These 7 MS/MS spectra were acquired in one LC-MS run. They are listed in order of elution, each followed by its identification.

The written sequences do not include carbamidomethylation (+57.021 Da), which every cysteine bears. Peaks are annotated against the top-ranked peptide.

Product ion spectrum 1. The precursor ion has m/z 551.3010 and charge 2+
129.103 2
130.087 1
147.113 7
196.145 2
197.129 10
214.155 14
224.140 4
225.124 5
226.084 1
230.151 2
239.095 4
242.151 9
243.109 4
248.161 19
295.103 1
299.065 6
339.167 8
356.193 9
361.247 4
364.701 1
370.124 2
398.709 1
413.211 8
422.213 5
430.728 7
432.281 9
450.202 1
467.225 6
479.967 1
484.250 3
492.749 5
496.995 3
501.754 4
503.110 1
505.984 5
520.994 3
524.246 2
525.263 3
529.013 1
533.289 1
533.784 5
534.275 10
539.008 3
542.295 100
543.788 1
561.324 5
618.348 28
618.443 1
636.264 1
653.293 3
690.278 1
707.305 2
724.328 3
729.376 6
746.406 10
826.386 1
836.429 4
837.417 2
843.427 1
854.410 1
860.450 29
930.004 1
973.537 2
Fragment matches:
542.295,prec-H2O²⁺
860.450,y8
618.348,y6
248.161,y2
214.155,a2
746.406,y7
242.151,b2
356.193,b3
432.281,y4
339.167,b3-NH3
430.728,y8²⁺
147.113,y1
467.225,b4-NH3
729.376,y7-NH3
422.213,y8-NH3²⁺
561.324,y5
225.124,b2-NH3
243.109,int(NQ)
361.247,y3
836.429,b8-H2O
224.140,b2-H2O
653.293,b6-NH3
484.250,b4
724.328,b7-NH3
230.151,y2-H2O
524.246,b5-NH3
973.537,y9
129.103,y1-H2O
837.417,b8-NH3
364.701,y7-H2O²⁺
843.427,y8-NH3
130.087,y1-NH3
Top candidate: QLNQGEAITK
Match confidence: firm, 99%
Runners-up: none
Source protein: Adenylyl cyclase-associated protein 2 (CAP2, P40123)
Taxon: Homo sapiens

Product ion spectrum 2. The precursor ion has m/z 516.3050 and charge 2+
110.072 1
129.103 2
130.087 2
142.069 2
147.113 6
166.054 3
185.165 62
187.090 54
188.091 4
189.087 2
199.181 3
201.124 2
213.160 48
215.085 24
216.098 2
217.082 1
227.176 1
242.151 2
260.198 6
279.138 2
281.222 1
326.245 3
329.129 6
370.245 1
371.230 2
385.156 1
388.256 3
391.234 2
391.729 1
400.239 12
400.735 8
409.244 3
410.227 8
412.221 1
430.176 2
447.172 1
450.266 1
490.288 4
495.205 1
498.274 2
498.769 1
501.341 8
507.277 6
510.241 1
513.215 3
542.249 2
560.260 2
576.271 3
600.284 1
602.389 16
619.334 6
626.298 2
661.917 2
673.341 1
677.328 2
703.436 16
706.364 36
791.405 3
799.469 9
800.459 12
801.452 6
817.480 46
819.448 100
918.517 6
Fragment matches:
819.448,y7
185.165,a2
213.160,b2
706.364,y6
410.227,y7²⁺
918.517,y8
260.198,y2
619.334,y5
147.113,y1
490.288,y4
326.245,b3
201.124,int(IS)
129.103,y1-H2O
130.087,y1-NH3
371.230,y3-H2O
189.087,int(SE-CO)
217.082,int(SE)
447.172,int(SETE)
Top candidate: LVISETELK
Match confidence: firm, 99%
Runners-up: none
Source protein: Adenylyl cyclase-associated protein 2 (CAP2, P40123)
Taxon: Homo sapiens

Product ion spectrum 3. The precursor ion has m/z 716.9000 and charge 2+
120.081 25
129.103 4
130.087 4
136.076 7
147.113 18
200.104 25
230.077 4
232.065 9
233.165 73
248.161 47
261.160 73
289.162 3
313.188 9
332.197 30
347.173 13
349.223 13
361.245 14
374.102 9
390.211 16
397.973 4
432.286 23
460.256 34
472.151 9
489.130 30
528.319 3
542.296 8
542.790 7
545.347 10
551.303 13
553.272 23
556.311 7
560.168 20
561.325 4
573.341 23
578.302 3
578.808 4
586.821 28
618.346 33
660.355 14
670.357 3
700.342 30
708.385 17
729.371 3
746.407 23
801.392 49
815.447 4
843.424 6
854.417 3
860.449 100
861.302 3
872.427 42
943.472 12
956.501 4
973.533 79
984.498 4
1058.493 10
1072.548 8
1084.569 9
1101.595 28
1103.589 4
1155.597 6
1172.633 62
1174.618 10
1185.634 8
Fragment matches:
860.449,y8
973.533,y9
233.165,a2
261.160,b2
1172.633,y11
248.161,y2
460.256,b4
618.346,y6
332.197,b3
1101.595,y10
586.821,y11²⁺
200.104,int(AQ)
120.081,imm. F
573.341,b5
746.407,y7
432.286,y4
147.113,y1
708.385,prec-NH3²⁺
361.245,y3
660.355,y12²⁺
347.173,int(FAQ)
551.303,y10²⁺
545.347,a5
313.188,int(AQL)
1084.569,y10-NH3
1185.634,b11
542.296,y10-H2O²⁺
1072.548,b10
556.311,b5-NH3
542.790,y10-NH3²⁺
843.424,y8-NH3
1155.597,y11-NH3
956.501,y9-NH3
129.103,y1-H2O
561.325,y5
578.808,y11-NH3²⁺ iso1
815.447,b7
130.087,y1-NH3
578.302,y11-NH3²⁺
729.371,y7-NH3
670.357,b6-NH3
Top candidate: LFAQLNQGEAITK
Match confidence: good, 90%
Runners-up: none
Source protein: Adenylyl cyclase-associated protein 2 (CAP2, P40123)
Taxon: Homo sapiens

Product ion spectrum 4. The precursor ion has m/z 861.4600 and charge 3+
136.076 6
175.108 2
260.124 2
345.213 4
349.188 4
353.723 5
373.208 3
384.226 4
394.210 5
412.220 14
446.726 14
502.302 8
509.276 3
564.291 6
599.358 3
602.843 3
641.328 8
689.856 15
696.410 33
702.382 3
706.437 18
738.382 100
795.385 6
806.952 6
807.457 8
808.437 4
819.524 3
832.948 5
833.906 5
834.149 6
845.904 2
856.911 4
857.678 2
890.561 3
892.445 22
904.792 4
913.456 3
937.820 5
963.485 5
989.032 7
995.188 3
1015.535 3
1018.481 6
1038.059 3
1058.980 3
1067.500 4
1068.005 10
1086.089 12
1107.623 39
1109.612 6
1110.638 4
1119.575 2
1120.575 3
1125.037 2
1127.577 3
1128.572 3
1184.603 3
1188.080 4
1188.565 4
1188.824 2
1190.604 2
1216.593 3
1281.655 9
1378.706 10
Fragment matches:
738.382,y14²⁺
1107.623,b12
689.856,y13²⁺
412.220,b5
1086.089,y21²⁺
1378.706,y13
1281.655,y12
641.328,y12²⁺
502.302,int(PPPPL)
989.032,y19²⁺
564.291,y10²⁺
394.210,b5-H2O
384.226,a5
349.188,int(PPPG)
1128.572,y10 iso1
509.276,b6
1184.603,y11
1127.577,y10
599.358,int(PPPPPL)
Top candidate: SGPGLPPPPPPLPPPGPPPLFENEGK
Match confidence: good, 90%
Runners-up: none
Source protein: Adenylyl cyclase-associated protein 2 (CAP2, P40123)
Taxon: Homo sapiens

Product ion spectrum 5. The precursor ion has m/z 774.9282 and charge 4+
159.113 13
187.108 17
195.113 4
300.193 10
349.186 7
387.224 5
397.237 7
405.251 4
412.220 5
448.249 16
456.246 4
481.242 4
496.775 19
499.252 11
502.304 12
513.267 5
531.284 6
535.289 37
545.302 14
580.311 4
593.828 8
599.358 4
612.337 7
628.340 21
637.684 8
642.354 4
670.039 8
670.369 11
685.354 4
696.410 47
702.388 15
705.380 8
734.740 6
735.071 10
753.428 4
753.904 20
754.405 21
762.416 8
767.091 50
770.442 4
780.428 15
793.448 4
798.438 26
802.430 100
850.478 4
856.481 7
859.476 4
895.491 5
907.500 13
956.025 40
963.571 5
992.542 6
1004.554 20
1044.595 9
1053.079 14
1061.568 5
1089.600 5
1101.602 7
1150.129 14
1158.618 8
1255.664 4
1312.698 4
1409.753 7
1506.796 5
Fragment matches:
802.430,y15²⁺
767.091,y22³⁺
956.025,y18²⁺
535.289,y15³⁺
798.438,b9
754.405,y14²⁺ iso1
1004.554,y19²⁺
753.904,y14²⁺
187.108,b2
780.428,b9-H2O
702.388,y20³⁺
1053.079,y20²⁺
1150.129,y22²⁺
907.500,y17²⁺
159.113,a2
502.304,int(PPPPL)
670.369,y19³⁺ iso1
300.193,b3
735.071,y21³⁺ iso1
705.380,y13²⁺
1158.618,y10
637.684,y18³⁺
670.039,y19³⁺
1409.753,y13
349.186,int(PPPG)
1101.602,y21²⁺
531.284,b6
734.740,y21³⁺
992.542,b11
895.491,b10
1061.568,y9
387.224,b4
513.267,b6-H2O
1089.600,b12
1506.796,y14
770.442,a9
405.251,int(LPPP)
1255.664,y11
599.358,int(PPPPPL)
685.354,b8
456.246,b5-H2O
195.113,int(PP)
1312.698,y12
Top candidate: SVLSSGPGLPPPPPPLPPPGPPPLFENEGKK
Match confidence: firm, 99%
Runners-up: none
Source protein: Adenylyl cyclase-associated protein 2 (CAP2, P40123)
Taxon: Homo sapiens

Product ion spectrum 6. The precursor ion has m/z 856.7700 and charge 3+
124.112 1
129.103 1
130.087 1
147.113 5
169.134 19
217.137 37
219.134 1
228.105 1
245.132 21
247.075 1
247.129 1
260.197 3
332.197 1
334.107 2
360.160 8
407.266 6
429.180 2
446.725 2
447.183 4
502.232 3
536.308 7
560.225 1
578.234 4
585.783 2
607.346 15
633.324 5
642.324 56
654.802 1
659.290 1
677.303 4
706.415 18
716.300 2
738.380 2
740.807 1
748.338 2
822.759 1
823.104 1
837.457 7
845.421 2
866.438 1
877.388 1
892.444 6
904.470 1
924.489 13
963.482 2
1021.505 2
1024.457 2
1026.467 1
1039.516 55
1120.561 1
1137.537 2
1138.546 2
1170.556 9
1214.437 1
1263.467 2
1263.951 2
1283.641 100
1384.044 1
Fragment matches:
1283.641,y11
642.324,y11²⁺
1039.516,y9
217.137,int(LM-CO)
245.132,int(LM)
706.415,y6
607.346,y5
924.489,y8
1170.556,y10
360.160,int(LMD)
837.457,y7
536.308,y4
407.266,y3
147.113,y1
633.324,y11-H2O²⁺
260.197,y2
1021.505,y9-H2O
585.783,y10²⁺
334.107,int(MDS)
130.087,y1-NH3
866.438,b17²⁺
129.103,y1-H2O
247.075,int(MD)
Top candidate: IAGVAPSVEAFDKLMDSMVAEFLK
Match confidence: good, 90%
Runners-up: none
Source protein: Adenylyl cyclase-associated protein 2 (CAP2, P40123)
Taxon: Homo sapiens

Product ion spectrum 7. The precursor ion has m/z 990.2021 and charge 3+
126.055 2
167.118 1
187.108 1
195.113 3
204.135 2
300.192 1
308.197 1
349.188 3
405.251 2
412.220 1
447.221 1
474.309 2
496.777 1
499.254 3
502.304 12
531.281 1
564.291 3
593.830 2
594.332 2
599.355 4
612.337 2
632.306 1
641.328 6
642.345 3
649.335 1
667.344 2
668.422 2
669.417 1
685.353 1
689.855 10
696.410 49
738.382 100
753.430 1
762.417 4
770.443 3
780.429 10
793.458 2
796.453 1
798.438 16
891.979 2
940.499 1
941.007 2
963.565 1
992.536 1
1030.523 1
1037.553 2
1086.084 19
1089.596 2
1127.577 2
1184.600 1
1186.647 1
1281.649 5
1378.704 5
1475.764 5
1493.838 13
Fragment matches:
738.382,y14²⁺
1086.084,y21²⁺
798.438,b9
1493.838,b16
502.304,int(PPPPL)
780.429,b9-H2O
689.855,y13²⁺
641.328,y12²⁺
1378.704,y13
1475.764,y14
1281.649,y12
599.355,int(PPPPPL)
195.113,int(PP)
564.291,y10²⁺
349.188,int(PPPG)
770.443,a9
1037.553,y20²⁺
1127.577,y10
405.251,int(LPPP)
204.135,y2
941.007,y18²⁺ iso1
891.979,y17²⁺
1089.596,b12
667.344,b8-H2O
1184.600,y11
308.197,int(LPP)
447.221,y4
685.353,b8
940.499,y18²⁺
531.281,b6
187.108,b2
300.192,b3
167.118,int(PP-CO)
1186.647,b13
1030.523,y9
992.536,b11
Top candidate: SVLSSGPGLPPPPPPLPPPGPPPLFENEGK
Match confidence: firm, 99%
Runners-up: none
Source protein: Adenylyl cyclase-associated protein 2 (CAP2, P40123)
Taxon: Homo sapiens

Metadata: The sample derives from Homo sapiens. The data were collected using HCD fragmentation.